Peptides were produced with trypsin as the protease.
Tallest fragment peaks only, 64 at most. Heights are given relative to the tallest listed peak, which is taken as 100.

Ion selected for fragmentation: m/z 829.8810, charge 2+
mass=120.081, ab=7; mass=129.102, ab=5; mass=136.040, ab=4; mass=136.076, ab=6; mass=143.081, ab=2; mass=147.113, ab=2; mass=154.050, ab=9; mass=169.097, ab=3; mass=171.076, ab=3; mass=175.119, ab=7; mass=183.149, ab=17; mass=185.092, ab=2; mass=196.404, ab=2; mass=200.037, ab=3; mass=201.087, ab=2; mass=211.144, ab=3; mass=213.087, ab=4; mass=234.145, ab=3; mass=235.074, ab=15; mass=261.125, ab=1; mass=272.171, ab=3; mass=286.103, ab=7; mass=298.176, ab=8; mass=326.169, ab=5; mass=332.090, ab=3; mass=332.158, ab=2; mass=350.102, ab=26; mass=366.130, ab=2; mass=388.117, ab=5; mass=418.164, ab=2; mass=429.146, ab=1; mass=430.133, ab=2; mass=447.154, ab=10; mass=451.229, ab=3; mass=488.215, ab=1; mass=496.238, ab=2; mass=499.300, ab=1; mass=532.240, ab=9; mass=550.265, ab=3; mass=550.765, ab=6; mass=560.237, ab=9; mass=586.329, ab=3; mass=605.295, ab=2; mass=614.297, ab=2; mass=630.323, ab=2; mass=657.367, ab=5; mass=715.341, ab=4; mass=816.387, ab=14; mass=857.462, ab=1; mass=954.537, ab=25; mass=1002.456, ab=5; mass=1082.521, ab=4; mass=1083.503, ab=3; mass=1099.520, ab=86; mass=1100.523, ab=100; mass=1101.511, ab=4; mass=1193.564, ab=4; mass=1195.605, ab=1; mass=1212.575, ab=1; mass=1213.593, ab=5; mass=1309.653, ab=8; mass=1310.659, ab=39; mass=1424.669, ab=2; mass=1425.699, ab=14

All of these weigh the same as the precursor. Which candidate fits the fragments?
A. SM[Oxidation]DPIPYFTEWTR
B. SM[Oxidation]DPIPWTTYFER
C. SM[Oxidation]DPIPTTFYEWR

Answer B: SM[Oxidation]DPIPWTTYFER.

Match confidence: firm, 99%
Fragment matches: imm F = 120.081, imm Y = 136.076, b2-CH4SO = 171.076, y1 = 175.119, b2 = 235.074, b3-CH4SO = 286.103, int DPI = 326.169, b3-H2O = 332.090, b3 = 350.102, b4-H2O = 429.146, b4 = 447.154, y3 = 451.229, b5-CH4SO = 496.238, a5 = 532.240, y8 2+ = 550.265, b5 = 560.237, y4 = 614.297, y5 = 715.341, y6 = 816.387, y7 = 1002.456, y8 = 1099.520, y8 13C = 1100.523, y10 = 1309.653, y11 = 1424.669